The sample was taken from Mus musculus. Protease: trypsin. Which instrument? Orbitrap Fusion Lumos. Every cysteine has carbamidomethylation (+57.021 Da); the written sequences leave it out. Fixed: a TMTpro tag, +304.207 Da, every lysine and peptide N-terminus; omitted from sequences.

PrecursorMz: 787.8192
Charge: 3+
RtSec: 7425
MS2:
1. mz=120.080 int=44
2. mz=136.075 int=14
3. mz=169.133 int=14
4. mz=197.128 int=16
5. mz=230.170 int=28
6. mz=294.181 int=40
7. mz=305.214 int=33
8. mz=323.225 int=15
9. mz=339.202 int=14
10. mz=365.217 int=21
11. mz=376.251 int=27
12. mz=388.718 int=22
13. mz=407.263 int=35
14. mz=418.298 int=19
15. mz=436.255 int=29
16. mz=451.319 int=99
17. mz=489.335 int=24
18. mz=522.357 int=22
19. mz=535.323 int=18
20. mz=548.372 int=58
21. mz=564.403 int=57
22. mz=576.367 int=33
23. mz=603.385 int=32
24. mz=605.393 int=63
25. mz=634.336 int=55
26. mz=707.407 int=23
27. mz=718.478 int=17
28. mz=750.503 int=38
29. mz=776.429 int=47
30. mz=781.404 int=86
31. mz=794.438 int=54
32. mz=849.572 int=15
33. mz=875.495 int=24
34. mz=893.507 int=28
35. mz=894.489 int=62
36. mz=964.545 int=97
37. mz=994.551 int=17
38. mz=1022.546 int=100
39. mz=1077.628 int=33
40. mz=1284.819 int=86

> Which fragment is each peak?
[(451.319, "y1"), (564.403, "y2"), (750.503, "y4"), (849.572, "y5"), (1284.819, "y10"), (376.251, "b1"), (489.335, "b2"), (576.367, "b3"), (707.407, "b4"), (794.438, "b5"), (893.507, "b6"), (964.545, "b7"), (1077.628, "b8"), (776.429, "b5-H2O"), (875.495, "b6-H2O"), (548.372, "a3"), (339.202, "int PGLA"), (365.217, "int LPPG"), (436.255, "int PPGLA"), (535.323, "int PPGLAV"), (305.214, "whole tag")]

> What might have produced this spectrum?
* ALSMSVALPPGLAVSVLK, 99%
Probably co-isolated: DVDFIQPPVLLTLGPK [z=3] - y3 605.393, b3 634.336, y4 718.478, b4 781.404, b5 894.489, b6 1022.546